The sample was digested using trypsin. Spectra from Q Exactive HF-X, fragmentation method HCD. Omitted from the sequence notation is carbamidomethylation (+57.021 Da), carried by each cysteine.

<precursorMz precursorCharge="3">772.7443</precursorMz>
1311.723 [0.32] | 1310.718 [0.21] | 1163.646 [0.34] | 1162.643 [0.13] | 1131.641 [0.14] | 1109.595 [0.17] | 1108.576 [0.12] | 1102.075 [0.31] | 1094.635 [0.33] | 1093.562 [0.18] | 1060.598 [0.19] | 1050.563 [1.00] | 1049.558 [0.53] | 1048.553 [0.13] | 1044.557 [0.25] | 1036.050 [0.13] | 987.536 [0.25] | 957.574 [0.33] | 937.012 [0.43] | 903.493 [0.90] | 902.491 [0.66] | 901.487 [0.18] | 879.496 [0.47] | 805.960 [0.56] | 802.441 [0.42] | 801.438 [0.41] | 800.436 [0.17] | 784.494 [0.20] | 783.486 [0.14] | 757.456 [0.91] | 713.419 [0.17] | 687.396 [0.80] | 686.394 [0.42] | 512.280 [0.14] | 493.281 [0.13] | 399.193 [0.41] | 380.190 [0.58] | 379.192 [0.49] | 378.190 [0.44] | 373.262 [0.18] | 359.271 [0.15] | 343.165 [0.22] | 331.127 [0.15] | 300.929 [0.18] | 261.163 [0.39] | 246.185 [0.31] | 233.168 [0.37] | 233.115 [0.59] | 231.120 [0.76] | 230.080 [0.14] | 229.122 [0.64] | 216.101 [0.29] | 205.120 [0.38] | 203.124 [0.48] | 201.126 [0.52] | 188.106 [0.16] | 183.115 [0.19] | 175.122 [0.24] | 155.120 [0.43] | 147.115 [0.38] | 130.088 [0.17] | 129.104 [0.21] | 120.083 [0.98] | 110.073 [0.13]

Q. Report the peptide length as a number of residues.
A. Length: 21 residues.

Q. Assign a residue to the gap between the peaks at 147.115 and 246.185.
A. The spacing of 99.070 matches valine (V), whose residue mass is 99.068.

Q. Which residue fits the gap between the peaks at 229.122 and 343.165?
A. That is a gap of 114.043, so it matches asparagine (N) (residue mass 114.043).

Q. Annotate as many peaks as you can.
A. 147.115 -> y1; 246.185 -> y2; 359.271 -> y3; 757.456 -> y7; 957.574 -> y9; 1094.635 -> y10; 713.419 -> y13++; 805.960 -> y15++; 879.496 -> y16++; 937.012 -> y17++; 987.536 -> y18++; 1044.557 -> y19++; 1102.075 -> y20++; 229.122 -> b2; 343.165 -> b3; 129.104 -> y1-H2O; 130.088 -> y1-NH3; 1036.050 -> y19-NH3++; 1093.562 -> y20-NH3++; 201.126 -> a2; 331.127 -> DNT internal; 399.193 -> PSVD internal; 512.280 -> PSVDI internal; 110.073 -> immonium H; 120.083 -> immonium F

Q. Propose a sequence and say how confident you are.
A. {"IDNTDFGQAFLHSIPSVDIVK": "99%"}

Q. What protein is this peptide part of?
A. 3'-5' exonuclease DinG (dinG, A0A1D2LZY0, Brochothrix thermosphacta), residues 888 to 908.